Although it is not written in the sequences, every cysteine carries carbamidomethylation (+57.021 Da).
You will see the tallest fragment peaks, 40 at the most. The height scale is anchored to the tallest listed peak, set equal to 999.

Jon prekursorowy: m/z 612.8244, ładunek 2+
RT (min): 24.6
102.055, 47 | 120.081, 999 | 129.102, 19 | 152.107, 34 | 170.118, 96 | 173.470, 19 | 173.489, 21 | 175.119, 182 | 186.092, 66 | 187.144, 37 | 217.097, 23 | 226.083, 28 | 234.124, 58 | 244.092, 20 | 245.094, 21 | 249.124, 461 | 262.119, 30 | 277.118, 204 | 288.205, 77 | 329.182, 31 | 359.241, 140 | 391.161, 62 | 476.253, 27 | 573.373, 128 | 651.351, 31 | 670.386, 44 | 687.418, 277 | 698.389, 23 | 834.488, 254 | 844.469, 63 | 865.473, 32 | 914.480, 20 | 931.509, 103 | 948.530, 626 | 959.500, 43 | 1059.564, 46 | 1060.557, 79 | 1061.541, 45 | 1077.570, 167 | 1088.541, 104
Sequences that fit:
#1 FENFNK(+86.04)ALR (90%)
Backbone bonds with an ion: 8 of 8
Source protein: Neurofascin (Nfasc, Q810U3)
Location: 294-302
Taxon: Mus musculus
Observed mass: 1223.634 Da
Identified fragments:
  175.119 y1
  288.205 y2
  359.241 y3
  573.373 y4
  687.418 y5
  834.488 y6
  948.530 y7
  1077.570 y8
  277.118 b2
  391.161 b3
  670.386 y5-NH3
  931.509 y7-NH3
  1059.564 y8-H2O
  249.124 a2
  226.083 internal EN-H2O
  234.124 internal NF-CO
  244.092 internal EN
  262.119 internal NF
  329.182 internal NK(+86.04)
  476.253 internal FNK(+86.04)
  102.055 imm E
  120.081 imm F

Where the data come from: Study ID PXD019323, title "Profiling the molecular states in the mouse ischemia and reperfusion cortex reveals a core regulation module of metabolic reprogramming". The sample material stems from Mus musculus. Cleavage enzyme: trypsin. The peptide ions were fragmented by HCD; the mass spectrometer was Q Exactive Plus.